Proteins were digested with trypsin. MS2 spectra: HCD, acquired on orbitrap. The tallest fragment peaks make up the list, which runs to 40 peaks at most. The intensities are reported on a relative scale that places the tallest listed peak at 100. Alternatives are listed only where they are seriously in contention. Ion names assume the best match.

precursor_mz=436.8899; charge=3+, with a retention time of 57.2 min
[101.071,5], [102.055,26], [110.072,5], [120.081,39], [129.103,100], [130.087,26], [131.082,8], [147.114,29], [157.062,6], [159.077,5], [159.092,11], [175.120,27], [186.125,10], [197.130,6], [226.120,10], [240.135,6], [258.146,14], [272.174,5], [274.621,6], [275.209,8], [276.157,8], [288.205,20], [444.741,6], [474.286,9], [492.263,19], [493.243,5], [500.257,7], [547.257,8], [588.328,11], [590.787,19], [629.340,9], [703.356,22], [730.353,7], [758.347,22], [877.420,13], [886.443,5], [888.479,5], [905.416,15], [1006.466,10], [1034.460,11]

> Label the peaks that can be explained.
* 129.103 = y1-H2O
* 120.081 = F immonium
* 147.114 = y1
* 102.055 = E immonium
* 130.087 = y1-NH3
* 590.787 = y11++
* 258.146 = y2-H2O
* 629.340 = b6
* 276.157 = y2
* 886.443 = b9

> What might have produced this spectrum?
1. KSAADRDAAFEK, 99%